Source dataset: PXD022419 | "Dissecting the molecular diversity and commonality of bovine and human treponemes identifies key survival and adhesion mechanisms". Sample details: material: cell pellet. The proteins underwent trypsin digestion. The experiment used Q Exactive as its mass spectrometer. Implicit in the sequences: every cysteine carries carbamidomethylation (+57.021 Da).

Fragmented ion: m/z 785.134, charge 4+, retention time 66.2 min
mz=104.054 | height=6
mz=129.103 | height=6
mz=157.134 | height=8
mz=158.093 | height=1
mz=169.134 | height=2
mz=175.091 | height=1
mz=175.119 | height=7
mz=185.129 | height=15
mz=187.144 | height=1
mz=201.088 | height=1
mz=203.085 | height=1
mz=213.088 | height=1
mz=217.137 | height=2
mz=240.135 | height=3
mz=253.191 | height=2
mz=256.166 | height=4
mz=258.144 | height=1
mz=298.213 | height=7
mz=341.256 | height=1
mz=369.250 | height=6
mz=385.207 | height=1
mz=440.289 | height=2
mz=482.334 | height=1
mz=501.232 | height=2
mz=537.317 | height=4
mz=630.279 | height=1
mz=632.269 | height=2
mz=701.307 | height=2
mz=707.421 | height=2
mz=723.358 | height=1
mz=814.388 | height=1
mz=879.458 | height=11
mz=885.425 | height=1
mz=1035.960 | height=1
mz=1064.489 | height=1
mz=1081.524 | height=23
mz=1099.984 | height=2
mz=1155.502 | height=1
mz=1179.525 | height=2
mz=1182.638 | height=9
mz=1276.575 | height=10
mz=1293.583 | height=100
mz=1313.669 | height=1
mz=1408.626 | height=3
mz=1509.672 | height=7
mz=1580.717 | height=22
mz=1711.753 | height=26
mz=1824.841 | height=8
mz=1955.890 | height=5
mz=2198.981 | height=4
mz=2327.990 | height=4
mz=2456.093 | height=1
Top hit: LAIALAEKEGADMLMATDPDSDRFACAVR
Conf.: 99%
Competing matches: none found
Modified residues: only the fixed ones
Formula: C132H217N37O45S3
Theoretical neutral mass: 3136.4991 Da
From protein: Phospho-sugar mutase (pgcA, A0A0B7H150)
Neutral mass: 3136.507 Da
Order not fixed by the main ion series: L1-A2, A6-E7, G10-A11, D18-D20, S21-D22, F24-V28
Fragment ions: y15 (1711.753), y9 (1081.524), y14 (1580.717), b2 (185.129), y7 (879.458), y11-NH3 (1276.575), b12 (1182.638), y16 (1824.841), a2 (157.134), b3 (298.213), y1 (175.119), y13 (1509.672), Imm-M (104.054), b4 (369.250), y17 (1955.890), internal AIA (256.166), y21 (2327.990), y20 (2198.981), internal EK-H2O (240.135), y12 (1408.626), y10-NH3 (1179.525), y20(2+) (1099.984), y9-NH3 (1064.489), y6 (723.358), y21-H2O(2+) (1155.502), y1-NH3 (158.093), internal EK (258.144), a4 (341.256), internal DP (213.088), b13 (1313.669), internal MA-CO (175.091), y22 (2456.093), b5 (482.334), y18(2+) (1035.960), internal AE (201.088), internal MA (203.085), internal ALAE (385.207)